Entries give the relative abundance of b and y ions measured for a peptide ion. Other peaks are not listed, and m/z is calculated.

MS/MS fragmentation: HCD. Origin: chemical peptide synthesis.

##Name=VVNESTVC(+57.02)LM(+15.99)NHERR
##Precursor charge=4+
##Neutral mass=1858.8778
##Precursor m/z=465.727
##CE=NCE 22
         m/z      rel_int   assignment
--------------------------------------
     175.119            1           y1
     199.144           13           b2
     313.187            2           b3
     331.220            2           y2
     356.186            5         y5^2
     377.843            9         y8^3
     410.866            6         y9^3
     429.704            5         y6^2
     442.230            5           b4
     444.548            1        y10^3
     473.559            1        y11^3
     486.246           19         y7^2
     554.588           18        y13^3
     566.261          100         y8^2
     587.610            7        y14^3
     615.795           25         y9^2
     630.309            7           b6
     666.319           13        y10^2
     709.835           27        y11^2
     774.356            6        y12^2
     831.378            2        y13^2

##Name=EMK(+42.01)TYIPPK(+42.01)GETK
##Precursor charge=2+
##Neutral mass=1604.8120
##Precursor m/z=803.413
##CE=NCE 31
         m/z      rel_int   assignment
--------------------------------------
     147.113            1           y1
     431.196            9           b3
     434.225            3           y4
     532.244            2           b4
     604.330            2           y5
     695.307            2           b5
     701.383            8           y6
     798.436          100           y7
     911.520           11           y8
    1074.583            7           y9
    1175.631            8          y10

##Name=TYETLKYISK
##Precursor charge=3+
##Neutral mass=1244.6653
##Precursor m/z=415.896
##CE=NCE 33
         m/z      rel_int   assignment
--------------------------------------
     147.113           68           y1
     234.145          100           y2
     255.650            3         y4^2
     265.118           89           b2
     347.229           33           y3
     376.239            8         y6^2
     394.161           18           b3
     426.763           22         y7^2
     491.284           19         y8^2
     510.292           73           y4
     572.816           18         y9^2
     638.387           53           y5
     751.471           30           y6
     852.519           40           y7
     899.451            3           b7
     981.562           16           y8

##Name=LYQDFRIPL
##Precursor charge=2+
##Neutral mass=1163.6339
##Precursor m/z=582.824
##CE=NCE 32
         m/z      rel_int   assignment
--------------------------------------
     229.155           53           y2
     277.155           16           b2
     342.239            3           y3
     405.213            3           b3
     412.208            5         b6^2
     444.751            3         y7^2
     498.340            9           y4
     526.282            2         y8^2
     645.408           57           y5
     760.435           58           y6
     823.410           30           b6
     888.494          100           y7
     936.494           13           b7
    1051.557           20           y8

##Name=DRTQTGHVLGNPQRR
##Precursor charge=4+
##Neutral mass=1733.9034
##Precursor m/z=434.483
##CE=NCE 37
         m/z      rel_int   assignment
--------------------------------------
     175.119           33           y1
     272.135            8           b2
     278.669           14         y4^2
     301.648            3         b5^2
     331.220            2           y2
     335.691            4         y5^2
     359.541           17         y9^3
     364.202           21         y6^2
     373.183            8           b3
     378.548            3        y10^3
     398.688           30         b7^2
     412.230            7        y11^3
     420.744           90         y7^2
     448.223            7         b8^2
     470.278          100         y8^2
     501.242           18           b4
     504.765            1         b9^2
     533.275            3        b10^2
     538.807           17         y9^2
     556.331            5           y4
     567.318           11        y10^2
     590.297            1        b11^2
     602.289            6           b5
     617.842            6        y11^2
     659.311           63           b6
     727.396            5           y6
     796.370           11           b7
     840.480            3           y7

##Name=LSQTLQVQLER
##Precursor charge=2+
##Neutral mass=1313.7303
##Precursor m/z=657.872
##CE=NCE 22
         m/z      rel_int   assignment
--------------------------------------
     175.119           15           y1
     201.123            9           b2
     304.162           21           y2
     329.182           12           b3
     417.246           29           y3
     430.230           28           b4
     443.261            1         y7^2
     543.314           30           b5
     545.304           54           y4
     557.814           65         y9^2
     601.330           25        y10^2
     644.373           64           y5
     671.372           16           b6
     770.441           16           b7
     772.431          100           y6
     885.515           44           y7
     898.499            7           b8
     986.563           53           y8
    1011.583            5           b9
    1114.621            9           y9
    1140.626            4          b10
    1201.654            4          y10

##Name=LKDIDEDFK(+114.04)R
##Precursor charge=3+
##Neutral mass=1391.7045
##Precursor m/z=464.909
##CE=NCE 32
         m/z      rel_int   assignment
--------------------------------------
     175.119           75           y1
     242.186           35           b2
     282.666           15         y3^2
     357.213           56           b3
     417.257           82           y2
     470.297           10           b4
     564.325           96           y3
     585.324           54           b5
     640.318           47         y9^2
     679.352          100           y4
     714.367           11           b6
     808.395           47           y5
     829.394           26           b7
     923.422           94           y6
    1036.506           16           y7

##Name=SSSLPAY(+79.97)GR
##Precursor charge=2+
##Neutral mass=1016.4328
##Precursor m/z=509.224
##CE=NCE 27
         m/z      rel_int   assignment
--------------------------------------
     175.071            5           b2
     175.119            1           y1
     262.103           13           b3
     322.134           36         y5^2
     375.187            3           b4
     378.676            4         y6^2
     475.170            1           y3
     546.207            3           y4
     643.260          100           y5
     756.344            3           y6
     843.376            6           y7